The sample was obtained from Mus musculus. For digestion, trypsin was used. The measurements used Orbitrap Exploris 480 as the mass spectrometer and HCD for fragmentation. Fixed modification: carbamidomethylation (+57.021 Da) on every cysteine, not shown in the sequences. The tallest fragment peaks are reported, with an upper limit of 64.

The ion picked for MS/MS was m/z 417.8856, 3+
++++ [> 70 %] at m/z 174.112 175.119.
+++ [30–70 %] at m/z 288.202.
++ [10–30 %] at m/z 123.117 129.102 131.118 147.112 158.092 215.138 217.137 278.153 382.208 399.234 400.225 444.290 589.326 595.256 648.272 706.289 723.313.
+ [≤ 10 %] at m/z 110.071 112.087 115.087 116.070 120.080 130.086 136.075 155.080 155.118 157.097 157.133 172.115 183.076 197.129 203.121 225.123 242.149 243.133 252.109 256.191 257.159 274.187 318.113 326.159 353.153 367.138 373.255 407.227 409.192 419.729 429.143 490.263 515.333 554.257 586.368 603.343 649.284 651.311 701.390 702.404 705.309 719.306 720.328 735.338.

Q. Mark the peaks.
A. 175.119 [y1]; 274.187 [y2]; 373.255 [y3]; 444.290 [y4]; 515.333 [y5]; 586.368 [y6]; 701.390 [y7]; 419.729 [y8^2]; 158.092 [y1-NH3]; 257.159 [y2-NH3]; 183.076 [b2-H2O]; 648.272 [b6-H2O]; 719.306 [b7-H2O]; 242.149 [internal AAV]; 367.138 [internal NHD]; 110.071 [immonium H]; 112.087 [immonium R-NH3]

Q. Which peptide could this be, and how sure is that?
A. EAVNHDAAAVVR
Confidence: 0.99
Runners-up: none

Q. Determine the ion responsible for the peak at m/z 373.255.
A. The annotation at m/z 373.255 is y3, which stands for the last 3 residues (VVR), charge 1+.

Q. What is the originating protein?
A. Protein zwilch homolog (Zwilch, Q8R060), residues 323 to 334.

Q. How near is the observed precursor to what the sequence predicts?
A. Referenced to the computed m/z of 417.8862, the error is -1.4 ppm.

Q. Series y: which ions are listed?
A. y1, y2, y3, y4, y5, y6, y7 and y8.